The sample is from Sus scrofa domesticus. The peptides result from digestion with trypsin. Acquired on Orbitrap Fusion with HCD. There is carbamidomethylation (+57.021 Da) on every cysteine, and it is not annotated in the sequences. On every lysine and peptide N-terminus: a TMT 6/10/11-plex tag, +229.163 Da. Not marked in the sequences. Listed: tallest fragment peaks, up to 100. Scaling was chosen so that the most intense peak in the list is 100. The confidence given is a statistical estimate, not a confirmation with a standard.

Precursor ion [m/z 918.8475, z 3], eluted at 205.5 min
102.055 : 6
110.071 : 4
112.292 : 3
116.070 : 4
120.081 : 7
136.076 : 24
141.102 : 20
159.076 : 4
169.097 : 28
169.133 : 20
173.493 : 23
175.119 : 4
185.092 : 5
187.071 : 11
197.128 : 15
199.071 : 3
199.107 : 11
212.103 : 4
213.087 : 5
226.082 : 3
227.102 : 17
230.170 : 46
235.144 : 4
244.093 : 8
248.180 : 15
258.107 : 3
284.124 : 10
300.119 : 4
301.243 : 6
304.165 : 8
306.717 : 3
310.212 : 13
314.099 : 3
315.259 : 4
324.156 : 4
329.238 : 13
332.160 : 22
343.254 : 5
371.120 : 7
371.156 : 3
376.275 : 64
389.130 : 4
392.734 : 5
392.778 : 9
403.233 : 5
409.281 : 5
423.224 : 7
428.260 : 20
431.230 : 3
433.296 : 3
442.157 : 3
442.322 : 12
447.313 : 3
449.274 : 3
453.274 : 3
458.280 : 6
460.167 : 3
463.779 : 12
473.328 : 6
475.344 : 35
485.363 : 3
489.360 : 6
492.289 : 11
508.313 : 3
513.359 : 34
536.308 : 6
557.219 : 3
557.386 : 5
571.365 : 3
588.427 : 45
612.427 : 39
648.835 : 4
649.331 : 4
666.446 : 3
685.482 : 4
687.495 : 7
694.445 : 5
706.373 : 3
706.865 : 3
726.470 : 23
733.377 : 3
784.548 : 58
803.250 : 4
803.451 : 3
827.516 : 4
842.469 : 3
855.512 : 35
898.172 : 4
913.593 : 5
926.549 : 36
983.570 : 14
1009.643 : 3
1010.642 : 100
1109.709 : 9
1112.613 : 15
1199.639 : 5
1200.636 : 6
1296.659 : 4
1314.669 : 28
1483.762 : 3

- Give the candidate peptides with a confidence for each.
  VLAVNEAGESDPAYVPEPVLVK [secure, 99%]

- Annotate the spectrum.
  102.055 imm(E), 136.076 imm(Y), 141.102 int PA-CO, 159.076 int GE-CO, 169.097 int PA, 169.133 int VP-CO, 185.092 int DP-CO, 187.071 int GE, 197.128 int VP, 199.107 int PE-CO, 213.087 int DP, 226.082 int NE-H2O, 227.102 int PE, 230.170 whole tag, 244.093 int NE, 258.107 int EAG, 284.124 int DPA, 300.119 int SDP, 301.243 a1, 310.212 int PVL, 324.156 int PEP, 329.238 b1, 332.160 int PAY, 371.156 int SDPA, 376.275 y1, 389.130 int GESD, 392.778 y5++, 409.281 int PVLV, 423.224 int VPEP, 431.230 int PAYV, 442.322 b2, 475.344 y2, 485.363 a3, 513.359 b3, 536.308 int PEPVL, 588.427 y3, 612.427 b4, 687.495 y4, 726.470 b5, 784.548 y5, 827.516 a6, 855.512 b6, 913.593 y6, 926.549 b7, 983.570 b8, 1010.642 y7, 1109.709 y8, 1112.613 b9, 1199.639 b10, 1200.636 b10 iso1, 1296.659 b11-H2O, 1314.669 b11

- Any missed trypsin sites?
  Zero missed sites.